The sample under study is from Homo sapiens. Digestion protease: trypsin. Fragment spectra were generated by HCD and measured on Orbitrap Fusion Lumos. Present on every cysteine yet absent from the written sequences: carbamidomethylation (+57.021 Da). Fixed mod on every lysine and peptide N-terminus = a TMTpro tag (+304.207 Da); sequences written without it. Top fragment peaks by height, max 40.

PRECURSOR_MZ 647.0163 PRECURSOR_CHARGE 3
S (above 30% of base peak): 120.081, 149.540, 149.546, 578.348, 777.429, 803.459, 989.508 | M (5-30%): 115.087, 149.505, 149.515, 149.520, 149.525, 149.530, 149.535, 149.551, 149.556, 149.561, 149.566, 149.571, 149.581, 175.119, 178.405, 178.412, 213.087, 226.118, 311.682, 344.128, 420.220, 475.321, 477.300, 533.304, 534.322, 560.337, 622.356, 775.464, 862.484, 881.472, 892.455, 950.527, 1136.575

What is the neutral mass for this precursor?
In daltons, 1938.027, from (m/z − 1.00728) × 3.

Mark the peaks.
y1 175.119 | y4 420.220 | y5 533.304 | y7 777.429 | y8 892.455 | y9 989.508 | y10 1136.575 | b2 477.300 | b3 578.348 | b5 803.459 | b6 950.527 | b3-H2O 560.337 | a5 775.464 | int PD 213.087 | int PQ 226.118 | int PDM 344.128 | immonium F 120.081

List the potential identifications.
ATTPQFPDMILSASR (prob. 99%)

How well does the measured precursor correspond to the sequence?
The mass error is +3.4 ppm, as the calculated m/z is 647.0141.

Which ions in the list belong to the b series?
b2, b3, b5 and b6.